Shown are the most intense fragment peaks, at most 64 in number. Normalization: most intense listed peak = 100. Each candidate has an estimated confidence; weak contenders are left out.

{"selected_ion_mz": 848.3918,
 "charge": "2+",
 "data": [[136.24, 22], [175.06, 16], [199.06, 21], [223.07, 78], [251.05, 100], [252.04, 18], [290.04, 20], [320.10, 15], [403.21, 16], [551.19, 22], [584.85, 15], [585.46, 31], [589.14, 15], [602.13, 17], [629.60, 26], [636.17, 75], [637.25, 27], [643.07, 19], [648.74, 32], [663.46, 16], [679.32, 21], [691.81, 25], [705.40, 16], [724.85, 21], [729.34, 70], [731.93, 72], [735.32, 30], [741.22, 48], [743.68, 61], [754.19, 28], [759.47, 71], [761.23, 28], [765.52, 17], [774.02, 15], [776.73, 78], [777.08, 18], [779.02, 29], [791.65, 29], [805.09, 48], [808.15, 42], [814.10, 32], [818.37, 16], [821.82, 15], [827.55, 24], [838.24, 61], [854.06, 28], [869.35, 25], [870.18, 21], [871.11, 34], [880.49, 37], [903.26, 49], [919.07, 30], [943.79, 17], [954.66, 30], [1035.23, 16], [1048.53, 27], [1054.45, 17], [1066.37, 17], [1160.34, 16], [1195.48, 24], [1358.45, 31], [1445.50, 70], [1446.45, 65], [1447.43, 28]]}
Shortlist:
  HLSYEEVSDWQFR 99%
Calculated monoisotopic mass: 1694.7689 Da
Precursor mass error: +0.1 ppm
Explained intensity: 33%
Bond coverage: 7 of 12
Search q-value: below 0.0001
Order not fixed by the main ion series: H1-L2, E6-V7, S8-D9, W10-F12
Peak annotations: 175.06 is y1, 223.07 is a2, 251.05 is b2, 320.10 is b3-H2O, 589.14 is y9-H2O²⁺, 602.13 is a5, 636.17 is y4, 637.25 is y4+i, 741.22 is b6-H2O, 761.23 is b12²⁺, 838.24 is y6, 1066.37 is y8, 1195.48 is y9, 1358.45 is y10, 1445.50 is y11, 1446.45 is y11+i

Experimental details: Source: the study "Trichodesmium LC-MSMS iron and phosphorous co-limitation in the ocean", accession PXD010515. This one is from Trichodesmium erythraeum IMS101. Cleavage enzyme: trypsin. For these measurements the instrument was Orbitrap Fusion. Fragments were measured at unit resolution, so match them within 0.5 m/z.